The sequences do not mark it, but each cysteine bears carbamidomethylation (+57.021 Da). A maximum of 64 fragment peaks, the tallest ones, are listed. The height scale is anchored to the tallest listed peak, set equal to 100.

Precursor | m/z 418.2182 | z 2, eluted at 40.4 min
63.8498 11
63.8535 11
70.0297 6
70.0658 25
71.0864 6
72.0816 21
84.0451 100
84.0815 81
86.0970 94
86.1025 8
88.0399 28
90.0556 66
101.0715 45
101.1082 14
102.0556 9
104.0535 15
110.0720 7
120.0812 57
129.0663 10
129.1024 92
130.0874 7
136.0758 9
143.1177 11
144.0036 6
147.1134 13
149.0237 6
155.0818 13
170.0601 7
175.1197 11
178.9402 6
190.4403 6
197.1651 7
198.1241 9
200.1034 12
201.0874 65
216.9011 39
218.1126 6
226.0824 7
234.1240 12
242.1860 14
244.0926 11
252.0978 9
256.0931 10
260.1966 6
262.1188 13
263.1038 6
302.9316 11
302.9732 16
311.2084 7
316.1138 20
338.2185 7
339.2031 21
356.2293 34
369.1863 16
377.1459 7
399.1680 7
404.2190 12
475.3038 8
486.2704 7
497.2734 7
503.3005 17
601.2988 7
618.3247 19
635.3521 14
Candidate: KLNFDQA
Certainty: 0.99
PTMs: none | Calculated mass: 834.4236 Da | Intensity explained: 58% | Bonds covered: 5 of 6 | Protein match: BPTF-associated chromatin complex component 1 (BACC1, Q8IXM2) | Protein positions: 166-172 | Organism: Homo sapiens | Residues the ladder does not order: K1-L2
Identified fragments: {"84.0451": "immonium Q-NH3", "86.0970": "immonium L/I", "84.0815": "immonium K-NH3", "90.0556": "y1", "201.0874": "y2-NH3", "120.0812": "immonium F", "101.0715": "immonium Q", "356.2293": "b3", "88.0399": "immonium D", "339.2031": "b3-NH3", "316.1138": "y3-NH3", "618.3247": "b5", "503.3005": "b4", "242.1860": "b2", "101.1082": "a1", "200.1034": "y2-H2O", "475.3038": "a4", "601.2988": "b5-NH3", "377.1459": "int NFD", "338.2185": "b3-H2O", "486.2704": "b4-NH3", "218.1126": "y2"}

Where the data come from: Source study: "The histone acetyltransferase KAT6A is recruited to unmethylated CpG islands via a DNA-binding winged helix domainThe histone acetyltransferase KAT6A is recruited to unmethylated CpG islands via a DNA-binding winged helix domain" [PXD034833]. The origin of the sample is Homo sapiens. Sample details: strain: HEK293; material: cells; extract: FLAG immunoprecipitation. enzyme=trypsin. Which instrument and fragmentation? Q Exactive HF and HCD.